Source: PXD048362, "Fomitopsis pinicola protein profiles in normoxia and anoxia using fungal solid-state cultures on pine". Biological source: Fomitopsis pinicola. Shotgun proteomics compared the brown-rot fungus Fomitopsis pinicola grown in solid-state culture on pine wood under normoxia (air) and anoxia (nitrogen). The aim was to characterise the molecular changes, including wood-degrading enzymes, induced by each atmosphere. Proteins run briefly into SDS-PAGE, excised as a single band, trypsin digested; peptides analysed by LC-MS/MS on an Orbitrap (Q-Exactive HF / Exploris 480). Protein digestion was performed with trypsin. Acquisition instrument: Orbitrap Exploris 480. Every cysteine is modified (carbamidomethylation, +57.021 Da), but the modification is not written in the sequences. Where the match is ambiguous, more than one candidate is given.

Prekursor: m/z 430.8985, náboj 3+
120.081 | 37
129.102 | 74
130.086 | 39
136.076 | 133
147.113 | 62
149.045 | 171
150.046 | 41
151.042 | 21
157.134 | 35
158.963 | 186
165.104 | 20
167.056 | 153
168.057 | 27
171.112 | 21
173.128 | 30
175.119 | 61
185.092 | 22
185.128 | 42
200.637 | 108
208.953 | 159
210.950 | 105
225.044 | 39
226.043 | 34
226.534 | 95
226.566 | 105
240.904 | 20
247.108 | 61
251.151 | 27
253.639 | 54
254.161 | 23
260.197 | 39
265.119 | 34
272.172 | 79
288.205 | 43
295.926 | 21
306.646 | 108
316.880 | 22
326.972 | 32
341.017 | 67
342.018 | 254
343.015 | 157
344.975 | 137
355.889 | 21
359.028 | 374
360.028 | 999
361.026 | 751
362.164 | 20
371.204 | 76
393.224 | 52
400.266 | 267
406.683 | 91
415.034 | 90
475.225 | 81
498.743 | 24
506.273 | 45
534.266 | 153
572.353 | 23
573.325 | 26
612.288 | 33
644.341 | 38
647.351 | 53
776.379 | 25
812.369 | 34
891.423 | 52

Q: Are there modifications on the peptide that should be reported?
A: Negative.

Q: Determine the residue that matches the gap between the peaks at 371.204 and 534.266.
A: Observed difference: 163.062. Matching residue: tyrosine (Y). Residue mass: 163.063.

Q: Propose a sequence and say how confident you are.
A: VRDYIEDPRK
Reliability: 99%
Other candidates: none in contention

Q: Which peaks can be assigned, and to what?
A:
147.113  y1 +K
400.266  y3 +PR
200.637  y3++
644.341  y5 +ED
371.204  b3 +VRD
534.266  b4 +Y
647.351  b5 +I
891.423  b7 +ED
129.102  y1-H2O
130.086  y1-NH3
120.081  b2-NH3++
506.273  a4
136.076  imm Y

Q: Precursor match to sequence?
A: We calculate m/z 430.8982, so the error is +0.7 ppm.

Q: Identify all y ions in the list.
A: y1, y3 and y5.

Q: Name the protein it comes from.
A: dihydrolipoyllysine-residue succinyltransferase (FOMPIDRAFT_1160576, S8FV18, Fomitopsis schrenkii), residues 428 to 437.

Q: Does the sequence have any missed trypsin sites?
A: The number of missed sites is 2: after R2 and R9.